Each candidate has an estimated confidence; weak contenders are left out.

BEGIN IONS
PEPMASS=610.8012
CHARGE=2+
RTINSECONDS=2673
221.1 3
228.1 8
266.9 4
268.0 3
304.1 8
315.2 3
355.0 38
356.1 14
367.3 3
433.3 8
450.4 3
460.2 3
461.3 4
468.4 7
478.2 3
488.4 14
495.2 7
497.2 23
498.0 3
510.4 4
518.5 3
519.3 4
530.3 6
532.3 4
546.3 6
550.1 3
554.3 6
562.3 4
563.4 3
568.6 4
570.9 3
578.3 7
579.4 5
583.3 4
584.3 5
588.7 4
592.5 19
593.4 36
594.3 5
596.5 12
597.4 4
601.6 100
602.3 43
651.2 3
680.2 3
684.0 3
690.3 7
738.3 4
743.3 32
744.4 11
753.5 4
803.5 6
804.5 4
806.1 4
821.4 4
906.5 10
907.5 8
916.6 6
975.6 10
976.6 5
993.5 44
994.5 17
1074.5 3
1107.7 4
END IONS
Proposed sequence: LNSYFQTGYK
Conf.: 99%
Also possible: -
Modifications: none
Elemental formula: C57H81N13O17
Matched intensity: 50%
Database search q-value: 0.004
Measured neutral mass: 1219.588 Da
Peptide ends: one end was not made by the enzyme
Assignments: precursor-H2O++ at 601.6 | y8+ at 993.5 | y6+ at 743.3 | y8++ at 497.2 | y8+ M+1 at 994.5 | y8-H2O++ at 488.4 | y5+ at 596.5 | y6+ M+1 at 744.4 | y8-H2O+ at 975.6 | y7+ at 906.5 | b2+ at 228.1 | y5-H2O+ at 578.3 | y4+ at 468.4 | y9+ at 1107.7 | b4-NH3+ at 461.3 | b6+ at 753.5 | b3+ at 315.2 | b4+ at 478.2 | b4-H2O+ at 460.2 | y3+ at 367.3 | b9+ at 1074.5

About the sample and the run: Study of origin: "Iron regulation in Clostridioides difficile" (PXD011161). The sample was taken from Clostridioides difficile 050-P50-2011. Sample conditions: material: cells (cytoplasmic proteome); genotype: wild type; treatment: high iron; dose: 15 µM iron; time: exponential growth phase; medium: Clostridium difficile minimal medium (CDMM). Proteins were proteolysed with trypsin. Acquired on LTQ Orbitrap Elite with CID. Expect fragment mass errors of up to 0.5 m/z.